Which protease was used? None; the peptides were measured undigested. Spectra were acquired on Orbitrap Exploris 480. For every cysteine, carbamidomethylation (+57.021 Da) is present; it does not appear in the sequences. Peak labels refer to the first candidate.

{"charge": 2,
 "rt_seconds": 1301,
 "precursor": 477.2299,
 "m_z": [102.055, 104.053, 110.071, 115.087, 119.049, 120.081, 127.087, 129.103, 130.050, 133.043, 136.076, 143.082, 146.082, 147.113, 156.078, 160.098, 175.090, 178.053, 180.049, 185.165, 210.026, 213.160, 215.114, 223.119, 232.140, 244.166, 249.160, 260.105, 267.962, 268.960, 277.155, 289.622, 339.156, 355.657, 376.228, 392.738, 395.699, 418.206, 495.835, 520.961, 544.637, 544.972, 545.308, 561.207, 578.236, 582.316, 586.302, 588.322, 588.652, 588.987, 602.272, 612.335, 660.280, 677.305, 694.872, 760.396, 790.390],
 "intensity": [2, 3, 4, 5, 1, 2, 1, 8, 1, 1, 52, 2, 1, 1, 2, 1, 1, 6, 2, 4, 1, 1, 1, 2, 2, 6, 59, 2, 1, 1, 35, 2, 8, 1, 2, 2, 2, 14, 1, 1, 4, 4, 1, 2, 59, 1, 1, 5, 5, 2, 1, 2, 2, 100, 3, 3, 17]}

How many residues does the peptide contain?
Peptide length = 8 residues.

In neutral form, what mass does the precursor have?
952.445 Da; that is (m/z − 1.00728) times 2.

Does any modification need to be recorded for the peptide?
No modifications to list.

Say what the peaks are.
- 232.14: y2
- 418.21: y4
- 578.24: y5
- 289.62: y5^2
- 677.31: y6
- 339.16: y6^2
- 790.39: y7
- 395.70: y7^2
- 277.16: b2
- 376.23: b3
- 215.11: y2-NH3
- 561.21: y5-NH3
- 660.28: y6-NH3
- 249.16: a2
- 185.17: internal-LV-CO
- 213.16: internal-LV
- 260.11: internal-VC
- 102.06: Imm-E
- 133.04: Imm-C(cam)
- 136.08: Imm-Y

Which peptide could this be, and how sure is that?
YLVCGERG (near certain, 99%)

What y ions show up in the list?
y2, y4, y5, y6 and y7.

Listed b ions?
b2 and b3.

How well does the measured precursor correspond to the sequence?
Theory gives m/z 477.2291; the error is then +1.7 ppm.

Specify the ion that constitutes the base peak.
The peak at m/z 677.305 belongs to y6, i.e. the last 6 residues (VCGERG), charge 1+.